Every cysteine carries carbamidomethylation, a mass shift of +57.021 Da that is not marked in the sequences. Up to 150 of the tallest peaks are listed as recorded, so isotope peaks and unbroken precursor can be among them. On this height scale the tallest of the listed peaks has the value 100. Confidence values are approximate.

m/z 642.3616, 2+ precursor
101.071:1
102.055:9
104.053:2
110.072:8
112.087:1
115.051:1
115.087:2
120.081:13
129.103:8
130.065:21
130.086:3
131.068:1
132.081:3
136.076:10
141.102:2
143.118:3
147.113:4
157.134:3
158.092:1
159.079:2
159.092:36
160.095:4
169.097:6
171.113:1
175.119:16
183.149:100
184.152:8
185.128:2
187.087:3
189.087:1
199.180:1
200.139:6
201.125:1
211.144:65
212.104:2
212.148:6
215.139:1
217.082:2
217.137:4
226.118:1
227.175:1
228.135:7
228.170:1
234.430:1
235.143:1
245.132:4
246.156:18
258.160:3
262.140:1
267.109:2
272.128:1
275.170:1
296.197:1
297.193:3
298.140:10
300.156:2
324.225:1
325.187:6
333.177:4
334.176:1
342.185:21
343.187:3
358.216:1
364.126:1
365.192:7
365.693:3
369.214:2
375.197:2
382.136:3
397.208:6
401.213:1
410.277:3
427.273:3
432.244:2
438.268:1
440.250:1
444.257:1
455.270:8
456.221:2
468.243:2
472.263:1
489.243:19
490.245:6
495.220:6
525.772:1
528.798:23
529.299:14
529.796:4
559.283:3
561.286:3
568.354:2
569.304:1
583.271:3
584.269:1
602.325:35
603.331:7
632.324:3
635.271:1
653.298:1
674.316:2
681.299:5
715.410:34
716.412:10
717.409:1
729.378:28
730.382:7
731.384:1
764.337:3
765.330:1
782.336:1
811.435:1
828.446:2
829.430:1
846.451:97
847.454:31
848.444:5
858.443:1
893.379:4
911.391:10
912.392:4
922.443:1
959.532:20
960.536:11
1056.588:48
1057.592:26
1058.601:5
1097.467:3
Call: GGIPIMLLNEAR
Assignment confidence: 0.99
Chemical formula: C56H98N16O16S; Calculated mass: 1282.7067 Da; Precursor error: +1.5 ppm; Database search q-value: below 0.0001; Taxon: Paracoccus denitrificans; Neutral mass: 1282.709 Da; Stretches of unproven order: none
Annotated peaks: y1 = 175.119; y2 = 246.156; y3 = 375.197; y4 = 489.243; y5 = 602.325; y6 = 715.410; y7 = 846.451; y8 = 959.532; y9 = 1056.588; y9²⁺ = 528.798; b2 = 115.051; b3 = 228.135; b4 = 325.187; b5 = 438.268; y1-NH3 = 158.092; y7-H2O = 828.446; y7-NH3 = 829.430; a3 = 200.139; a4 = 297.193; a5 = 410.277; GI-CO internal = 143.118; GI internal = 171.113; IP-CO internal = 183.149; LL-CO internal = 199.180; IP internal = 211.144; IM-CO internal = 217.137; LL internal = 227.175; IM internal = 245.132; PIM internal = 342.185; IML internal = 358.216; IPIM internal = 455.270; PIMLL internal = 568.354; imm E = 102.055; imm M = 104.053; imm R-NH3 = 112.087; IP-CO internal+i = 184.152; IP internal+i = 212.148; PIM internal+i = 343.187; y4+i = 490.245; y9²⁺+i = 529.299; y9²⁺+2i = 529.796; y5+i = 603.331; y6+i = 716.412; y6+2i = 717.409; y7+i = 847.454; y8+i = 960.536; y9+i = 1057.592; y9+2i = 1058.601
Further peaks fit a co-eluting peptide: HEDIWTEWVPAEVADK/3 at m/z 642.31, with y1 = 147.113; y2 = 262.140; b2 = 267.109; y3 = 333.177; b3 = 382.136; y4 = 432.244; b4 = 495.220; y5 = 561.286; y6 = 632.324; b5 = 681.299; y7 = 729.378; b7 = 911.391; b8 = 1097.467

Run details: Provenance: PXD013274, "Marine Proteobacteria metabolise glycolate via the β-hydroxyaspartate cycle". The sample was prepared from Paracoccus denitrificans PD1222. Sample conditions: strain: PD1222; material: cells; time: mid-exponential phase; extract: SDS lysate, tryptic peptides (SP3). Cleavage enzyme: trypsin. Mass spectrometer: Q Exactive.